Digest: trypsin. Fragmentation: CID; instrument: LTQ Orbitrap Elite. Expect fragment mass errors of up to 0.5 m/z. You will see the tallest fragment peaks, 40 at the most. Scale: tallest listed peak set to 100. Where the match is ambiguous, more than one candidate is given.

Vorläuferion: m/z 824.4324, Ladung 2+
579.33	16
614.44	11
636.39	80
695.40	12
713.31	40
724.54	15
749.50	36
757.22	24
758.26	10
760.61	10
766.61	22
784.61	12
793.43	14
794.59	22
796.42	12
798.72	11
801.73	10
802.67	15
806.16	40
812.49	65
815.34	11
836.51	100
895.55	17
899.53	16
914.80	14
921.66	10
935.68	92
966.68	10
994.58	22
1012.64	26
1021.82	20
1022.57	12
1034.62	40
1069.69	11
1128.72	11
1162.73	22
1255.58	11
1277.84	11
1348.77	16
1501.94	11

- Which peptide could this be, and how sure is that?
  AEVADQVVSLGGEFVK
Assignment confidence: 99%

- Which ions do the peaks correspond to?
  y8: 836.51
y9: 935.68
y6: 636.39
b8: 812.49
y10: 1034.62
b7: 713.31
y7: 749.50
b10: 1012.64
b10-H2O: 994.58
y11: 1162.73
y13: 1348.77
b9: 899.53
y5: 579.33
y14++: 724.54
b7-H2O: 695.40
y12: 1277.84
b15: 1501.94
prec-H2O++: 815.34
b13: 1255.58
b6: 614.44
b11: 1069.69

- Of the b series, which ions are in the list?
  b6, b7, b8, b9, b10, b11, b13 and b15.

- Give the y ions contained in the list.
  y5, y6, y7, y8, y9, y10, y11, y12, y13 and y14.

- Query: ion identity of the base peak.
  Ion: y8. m/z: 836.51. Corresponds to the last 8 residues (SLGGEFVK), charge 1+.